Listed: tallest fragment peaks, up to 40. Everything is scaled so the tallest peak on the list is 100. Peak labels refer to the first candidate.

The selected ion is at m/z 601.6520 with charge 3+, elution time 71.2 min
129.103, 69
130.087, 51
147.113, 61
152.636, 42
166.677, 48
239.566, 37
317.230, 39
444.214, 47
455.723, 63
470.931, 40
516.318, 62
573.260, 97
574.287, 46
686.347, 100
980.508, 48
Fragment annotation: y(1) = 147.113, y(5) = 516.318, b(4) = 444.214, b(5) = 573.260, b(6) = 686.347, b(8)²⁺ = 455.723, y(1)-H2O = 129.103, y(1)-NH3 = 130.087
Suggested sequence: TRADELHSYLTAQGLK (90%)
Monoisotopic mass: 1801.9323 Da | Matched intensity: 65% | Bonds covered: 6 of 15 | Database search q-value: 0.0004 | From protein: DEAD-box ATP-dependent RNA helicase CshB (cshB, A0A0H2UPE7) | Position in protein: 253-268 | Organism: Streptococcus pneumoniae | Order taken from the database: T1-D4, H7-S8, Y9-T11, A12-L15

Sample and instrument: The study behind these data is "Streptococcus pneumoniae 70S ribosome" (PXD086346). The origin of the sample is Streptococcus pneumoniae TIGR4. The study checks for ribosomal protein bL27 and its N-terminal processing in purified 70S ribosomes of Streptococcus pneumoniae. Ribosomes from wild-type TIGR4 are compared with those from a TIGR4 mutant lacking the Prp protease, one run each. The protease used was trypsin. Instrument = Q Exactive HF.